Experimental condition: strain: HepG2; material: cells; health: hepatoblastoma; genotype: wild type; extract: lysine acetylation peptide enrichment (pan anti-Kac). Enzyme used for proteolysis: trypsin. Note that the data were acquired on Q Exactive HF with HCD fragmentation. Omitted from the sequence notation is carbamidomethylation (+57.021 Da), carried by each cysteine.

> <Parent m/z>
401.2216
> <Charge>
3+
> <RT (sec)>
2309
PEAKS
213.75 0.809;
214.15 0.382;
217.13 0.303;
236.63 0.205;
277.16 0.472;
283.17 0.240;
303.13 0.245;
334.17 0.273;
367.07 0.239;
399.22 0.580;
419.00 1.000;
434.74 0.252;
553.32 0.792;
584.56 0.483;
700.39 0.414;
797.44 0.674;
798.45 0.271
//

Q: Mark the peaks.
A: y(4) (553.32), y(4)(2+) (277.16), y(5) (700.39), y(6) (797.44), y(6)(2+) (399.22), y(7)(2+) (434.74), b(2) (334.17)

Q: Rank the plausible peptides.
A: YK(+42.01)APFHQLR
Estimated probability: 0.98

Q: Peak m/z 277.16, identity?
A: m/z 277.16 is identified as y(4)(2+), representing the last 4 residues (HQLR), charge 2+.

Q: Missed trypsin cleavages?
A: None present.

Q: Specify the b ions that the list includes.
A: b2.